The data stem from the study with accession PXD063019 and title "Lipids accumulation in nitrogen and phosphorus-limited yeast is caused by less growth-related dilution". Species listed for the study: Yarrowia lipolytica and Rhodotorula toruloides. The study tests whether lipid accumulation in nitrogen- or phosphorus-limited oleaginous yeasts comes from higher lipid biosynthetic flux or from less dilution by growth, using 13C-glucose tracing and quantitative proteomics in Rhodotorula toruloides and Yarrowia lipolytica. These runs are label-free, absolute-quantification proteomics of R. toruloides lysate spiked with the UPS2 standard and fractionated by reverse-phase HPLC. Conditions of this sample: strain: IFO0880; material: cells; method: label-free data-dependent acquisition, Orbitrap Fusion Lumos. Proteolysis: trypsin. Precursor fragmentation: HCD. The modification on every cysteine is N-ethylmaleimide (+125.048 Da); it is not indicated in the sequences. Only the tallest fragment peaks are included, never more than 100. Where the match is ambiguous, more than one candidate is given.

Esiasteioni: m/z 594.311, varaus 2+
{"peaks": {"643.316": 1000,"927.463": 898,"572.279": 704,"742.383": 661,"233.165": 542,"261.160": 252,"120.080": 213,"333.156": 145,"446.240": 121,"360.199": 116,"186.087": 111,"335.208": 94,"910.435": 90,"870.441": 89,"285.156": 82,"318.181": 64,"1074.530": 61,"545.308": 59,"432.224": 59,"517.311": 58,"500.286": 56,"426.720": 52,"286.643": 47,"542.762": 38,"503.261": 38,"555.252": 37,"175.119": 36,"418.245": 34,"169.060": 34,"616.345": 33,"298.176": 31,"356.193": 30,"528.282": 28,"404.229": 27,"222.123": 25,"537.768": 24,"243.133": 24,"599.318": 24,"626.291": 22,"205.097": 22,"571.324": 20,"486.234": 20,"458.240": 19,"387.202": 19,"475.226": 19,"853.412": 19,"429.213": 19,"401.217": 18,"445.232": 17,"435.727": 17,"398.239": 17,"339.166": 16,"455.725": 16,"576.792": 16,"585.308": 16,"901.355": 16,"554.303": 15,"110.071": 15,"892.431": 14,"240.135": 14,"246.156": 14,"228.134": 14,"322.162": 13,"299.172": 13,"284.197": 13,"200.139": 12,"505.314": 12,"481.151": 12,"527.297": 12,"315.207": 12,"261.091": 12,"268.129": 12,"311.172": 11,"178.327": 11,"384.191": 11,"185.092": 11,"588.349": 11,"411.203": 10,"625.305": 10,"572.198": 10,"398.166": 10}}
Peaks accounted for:
* 120.080 = F immonium
* 175.119 = y1
* 186.087 = internal-GQ
* 200.139 = internal-QV-CO
* 205.097 = internal-FG
* 228.134 = internal-QV
* 233.165 = a2
* 246.156 = y2
* 261.160 = b2
* 285.156 = internal-GQV
* 286.643 = y5++
* 299.172 = internal-QVA
* 318.181 = b3
* 322.162 = y6++
* 333.156 = internal-FGQ
* 356.193 = internal-GQVA
* 360.199 = y3
* 398.166 = internal-APDN
* 418.245 = a4
* 426.720 = y8-H2O++
* 429.213 = b4-NH3
* 432.224 = internal-FGQV
* 435.727 = y8++
* 446.240 = b4
* 455.725 = y9-NH3++
* 475.226 = y4
* 517.311 = a5
* 527.297 = b5-H2O
* 528.282 = b5-NH3
* 537.768 = y10++
* 545.308 = b5
* 555.252 = y5-NH3
* 572.279 = y5
* 585.308 = p-H2O++
* 588.349 = a6
* 599.318 = b6-NH3
* 616.345 = b6
* 625.305 = y6-H2O
* 626.291 = y6-NH3
* 643.316 = y6
* 742.383 = y7
* 853.412 = y8-NH3
* 870.441 = y8
* 910.435 = y9-NH3
* 927.463 = y9
* 1074.530 = y10
Candidate: LFGQVAPDNAR
Certainty: 99%
Monoisotopic mass: 1186.6095 Da
Intensity explained: 89%
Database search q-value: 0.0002